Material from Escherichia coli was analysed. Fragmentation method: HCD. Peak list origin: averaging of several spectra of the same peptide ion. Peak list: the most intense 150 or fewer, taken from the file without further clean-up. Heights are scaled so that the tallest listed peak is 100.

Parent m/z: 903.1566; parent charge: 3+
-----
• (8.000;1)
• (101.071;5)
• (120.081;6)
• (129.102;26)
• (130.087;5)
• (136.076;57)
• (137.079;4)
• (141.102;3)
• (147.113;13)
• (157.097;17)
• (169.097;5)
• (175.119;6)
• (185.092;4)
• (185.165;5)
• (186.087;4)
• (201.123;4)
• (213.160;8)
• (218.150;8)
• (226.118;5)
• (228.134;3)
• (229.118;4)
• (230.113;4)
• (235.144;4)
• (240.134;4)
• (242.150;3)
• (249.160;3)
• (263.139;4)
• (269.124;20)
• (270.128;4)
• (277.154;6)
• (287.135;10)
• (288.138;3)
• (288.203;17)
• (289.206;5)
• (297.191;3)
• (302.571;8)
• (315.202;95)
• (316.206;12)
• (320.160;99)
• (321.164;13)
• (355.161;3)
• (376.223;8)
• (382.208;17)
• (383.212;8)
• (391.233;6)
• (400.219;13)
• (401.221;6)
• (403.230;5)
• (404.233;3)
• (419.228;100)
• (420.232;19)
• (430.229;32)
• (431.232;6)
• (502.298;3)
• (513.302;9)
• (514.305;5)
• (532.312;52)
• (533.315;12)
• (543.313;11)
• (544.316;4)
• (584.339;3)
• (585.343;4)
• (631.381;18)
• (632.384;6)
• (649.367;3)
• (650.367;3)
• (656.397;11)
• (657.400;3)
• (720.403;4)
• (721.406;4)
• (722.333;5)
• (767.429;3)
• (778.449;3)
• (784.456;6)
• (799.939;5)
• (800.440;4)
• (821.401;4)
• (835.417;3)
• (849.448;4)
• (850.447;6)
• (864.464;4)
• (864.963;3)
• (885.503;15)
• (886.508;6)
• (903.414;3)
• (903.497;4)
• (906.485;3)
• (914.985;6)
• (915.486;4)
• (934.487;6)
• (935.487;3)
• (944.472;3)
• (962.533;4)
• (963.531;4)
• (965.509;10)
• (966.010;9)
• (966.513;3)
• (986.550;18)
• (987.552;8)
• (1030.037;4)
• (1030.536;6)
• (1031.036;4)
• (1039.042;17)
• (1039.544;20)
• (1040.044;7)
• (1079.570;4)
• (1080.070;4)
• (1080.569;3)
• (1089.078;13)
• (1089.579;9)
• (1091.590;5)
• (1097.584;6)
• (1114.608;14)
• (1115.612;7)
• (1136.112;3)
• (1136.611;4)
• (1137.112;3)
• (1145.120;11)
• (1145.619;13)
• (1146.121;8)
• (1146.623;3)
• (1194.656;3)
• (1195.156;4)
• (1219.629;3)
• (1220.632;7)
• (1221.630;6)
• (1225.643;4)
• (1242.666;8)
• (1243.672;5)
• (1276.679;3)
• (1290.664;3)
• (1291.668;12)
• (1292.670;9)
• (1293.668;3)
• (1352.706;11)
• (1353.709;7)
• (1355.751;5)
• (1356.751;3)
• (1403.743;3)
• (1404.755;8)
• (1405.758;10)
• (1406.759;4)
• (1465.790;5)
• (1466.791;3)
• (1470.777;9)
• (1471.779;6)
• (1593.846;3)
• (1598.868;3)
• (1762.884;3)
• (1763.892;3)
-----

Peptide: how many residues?
Peptide length = 23 residues.

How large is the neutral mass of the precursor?
Taking the proton mass 1.00728 off the m/z and then multiplying by 3 gives 2706.448 Da.

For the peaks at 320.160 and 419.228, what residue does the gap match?
The gap equals 99.068 and corresponds to valine (V), which has a residue mass of 99.068.

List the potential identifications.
{"[+43.0058]-LYVLVFTTEKDLQQTTQLLDPAK": "99%"}

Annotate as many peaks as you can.
mz,ion
101.071,imm. Q
120.081,imm. F
129.102,a1
130.087,y1-NH3
136.076,imm. Y
137.079,imm. Y 13C
141.102,int(PA-CO)
147.113,y1
157.097,b1
169.097,int(PA)
185.165,int(VL-CO)
201.123,y2-NH3
213.160,int(VL)
218.150,y2
229.118,int(DL)
230.113,int(QT)
235.144,int(YV-CO)
242.150,int(LQ)
263.139,int(YV)
297.191,y3-H2O
315.202,y3
316.206,y3 13C
320.160,b2
321.164,b2 13C
376.223,int(YVL)
391.233,a3
419.228,b3
420.232,b3 13C
430.229,y4
431.232,y4 13C
532.312,b4
533.315,b4 13C
543.313,y5
544.316,y5 13C
631.381,b5
632.384,b5 13C
656.397,y6
657.400,y6 13C
767.429,y7-NH3
778.449,b6
784.456,y7
799.939,y14++
800.440,y14++ 13C
864.464,y15++
864.963,y15++ 13C
885.503,y8
886.508,y8 13C
914.985,y16++
915.486,y16++ 13C
965.509,y17++
966.010,y17++ 13C
966.513,y17++ 13C2
986.550,y9
987.552,y9 13C
1030.037,y18-H2O++
1030.536,y18-NH3++
1031.036,y18-NH3++ 13C
1039.042,y18++
1039.544,y18++ 13C
1040.044,y18++ 13C2
1079.570,y19-H2O++
1080.070,y19-H2O++ 13C
1080.569,y19-H2O++ 13C2
1097.584,y10-NH3
1114.608,y10
1115.612,y10 13C
1136.112,y20-H2O++
1136.611,y20-NH3++
1137.112,y20-NH3++ 13C
1145.120,y20++
1145.619,y20++ 13C
1146.121,y20++ 13C2
1146.623,y20++ 13C3
1194.656,y21++
1195.156,y21++ 13C
1225.643,y11-NH3
1242.666,y11
1243.672,y11 13C
1352.706,b11
1353.709,b11 13C
1355.751,y12
1356.751,y12 13C
1465.790,b12
1466.791,b12 13C
1470.777,y13
1471.779,y13 13C
1593.846,b13
1598.868,y14

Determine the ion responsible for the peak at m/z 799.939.
The signal at m/z 799.939 corresponds to y14++, namely the last 14 residues (KDLQQTTQLLDPAK), charge 2+.

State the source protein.
Maltose operon periplasmic protein (malM, P03841), residues 157 to 179.

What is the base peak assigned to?
Identity of m/z 419.228: b3 - the first 3 residues (LYV), charge 1+.